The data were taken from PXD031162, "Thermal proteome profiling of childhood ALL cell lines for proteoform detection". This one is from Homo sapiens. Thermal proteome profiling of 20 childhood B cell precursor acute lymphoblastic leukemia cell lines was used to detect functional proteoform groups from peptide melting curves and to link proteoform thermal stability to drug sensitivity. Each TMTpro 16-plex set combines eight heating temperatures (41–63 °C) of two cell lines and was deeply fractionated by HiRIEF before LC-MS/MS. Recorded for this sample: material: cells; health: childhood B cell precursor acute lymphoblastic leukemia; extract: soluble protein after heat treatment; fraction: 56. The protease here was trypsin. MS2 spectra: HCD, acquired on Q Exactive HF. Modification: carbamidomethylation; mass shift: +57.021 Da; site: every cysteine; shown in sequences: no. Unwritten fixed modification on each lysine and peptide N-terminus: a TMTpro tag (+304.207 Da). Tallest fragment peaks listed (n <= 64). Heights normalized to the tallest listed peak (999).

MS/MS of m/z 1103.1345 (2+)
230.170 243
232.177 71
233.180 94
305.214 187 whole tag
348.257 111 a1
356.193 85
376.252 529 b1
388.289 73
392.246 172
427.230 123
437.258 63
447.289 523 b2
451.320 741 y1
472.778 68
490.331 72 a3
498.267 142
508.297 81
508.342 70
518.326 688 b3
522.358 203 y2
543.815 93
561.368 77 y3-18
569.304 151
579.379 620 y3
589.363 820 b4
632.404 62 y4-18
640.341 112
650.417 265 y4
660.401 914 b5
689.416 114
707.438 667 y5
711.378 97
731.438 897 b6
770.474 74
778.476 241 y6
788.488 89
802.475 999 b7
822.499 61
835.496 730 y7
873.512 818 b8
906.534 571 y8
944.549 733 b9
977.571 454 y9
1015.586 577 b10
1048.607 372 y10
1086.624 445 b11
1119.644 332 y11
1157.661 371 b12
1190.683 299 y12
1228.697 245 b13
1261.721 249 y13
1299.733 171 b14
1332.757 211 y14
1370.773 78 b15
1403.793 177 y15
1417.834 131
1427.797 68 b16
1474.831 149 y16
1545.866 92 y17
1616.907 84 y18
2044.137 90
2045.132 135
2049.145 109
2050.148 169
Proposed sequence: AAAAAAAAAAAAAAAGAGAGAK, probability 99%
Mods: only the fixed ones
Formula: C82[13C]14H163N25[15N]4O29
Mass error: +1.0 ppm
Explained intensity: 85%
Species: Homo sapiens
Order not shown by the fragments: none
Probably mixed in: SPISVPGGSALISNLGK (2+, m/z 1103.16): y2 at 508.342, b4 at 689.416, b5 at 788.488, y5 at 822.499, y12 at 1417.834